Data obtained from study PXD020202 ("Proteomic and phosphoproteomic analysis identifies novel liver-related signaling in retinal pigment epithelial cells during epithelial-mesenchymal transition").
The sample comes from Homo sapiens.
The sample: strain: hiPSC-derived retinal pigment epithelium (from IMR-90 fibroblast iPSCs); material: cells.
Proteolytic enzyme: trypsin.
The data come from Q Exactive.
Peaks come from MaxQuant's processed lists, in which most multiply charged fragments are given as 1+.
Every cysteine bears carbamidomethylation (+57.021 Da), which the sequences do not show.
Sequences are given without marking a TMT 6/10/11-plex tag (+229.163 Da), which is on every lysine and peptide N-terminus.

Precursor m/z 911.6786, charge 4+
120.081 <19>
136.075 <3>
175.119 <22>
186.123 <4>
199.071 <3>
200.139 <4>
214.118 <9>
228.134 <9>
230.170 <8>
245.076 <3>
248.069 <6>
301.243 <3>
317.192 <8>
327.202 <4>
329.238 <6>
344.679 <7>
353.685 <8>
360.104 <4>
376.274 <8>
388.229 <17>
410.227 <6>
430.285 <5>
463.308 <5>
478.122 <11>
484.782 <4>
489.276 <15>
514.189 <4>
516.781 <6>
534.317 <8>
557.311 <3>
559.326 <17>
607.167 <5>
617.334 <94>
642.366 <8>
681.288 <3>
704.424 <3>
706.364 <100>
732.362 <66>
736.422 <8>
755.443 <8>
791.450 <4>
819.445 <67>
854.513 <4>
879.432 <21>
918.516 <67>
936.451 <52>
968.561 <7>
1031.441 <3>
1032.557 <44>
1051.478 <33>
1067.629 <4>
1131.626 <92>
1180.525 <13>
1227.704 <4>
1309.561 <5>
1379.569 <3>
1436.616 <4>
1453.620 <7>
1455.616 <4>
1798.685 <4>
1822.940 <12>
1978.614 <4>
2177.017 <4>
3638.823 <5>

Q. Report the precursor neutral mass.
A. Neutral mass = 4 × (m/z − 1.00728) = 3642.685 Da.

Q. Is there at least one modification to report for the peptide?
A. Affirmative: oxidation on M4.

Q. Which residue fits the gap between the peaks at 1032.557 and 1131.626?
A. Taking the difference yields 99.069, in agreement with valine (V), residue mass 99.068.

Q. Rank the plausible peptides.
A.
  VTEM[Oxidation]LVNVLNICSDDELGSEEDGFDGATAAAR: 99%

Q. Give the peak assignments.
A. 120.081 imm(F) | 175.119 y1 | 186.123 internal VN-CO | 200.139 internal LN-CO | 214.118 internal VN | 228.134 internal LN | 230.170 whole tag | 245.076 internal DE | 248.069 internal CS | 301.243 a1 | 317.192 y3 | 327.202 internal LVN | 329.238 b1 | 360.104 internal DDE | 388.229 y4 | 430.285 b2 | 478.122 internal CSDD | 489.276 y5 | 559.326 b3 | 617.334 y7 | 642.366 b4-CH4SO | 706.364 b4 | 732.362 y8 | 791.450 a5 | 819.445 b5 | 854.513 b6-CH4SO | 879.432 y9 | 918.516 b6 | 936.451 y10 | 968.561 b7-CH4SO | 1032.557 b7 | 1051.478 y11 | 1067.629 b8-CH4SO | 1131.626 b8 | 1180.525 y12 | 1309.561 y13 | 1379.569 y14-NH3 | 1453.620 y15

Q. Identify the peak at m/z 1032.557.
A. m/z: 1032.557 | Ion: b7 | Description: the first 7 residues (VTEMLVN), charge 1+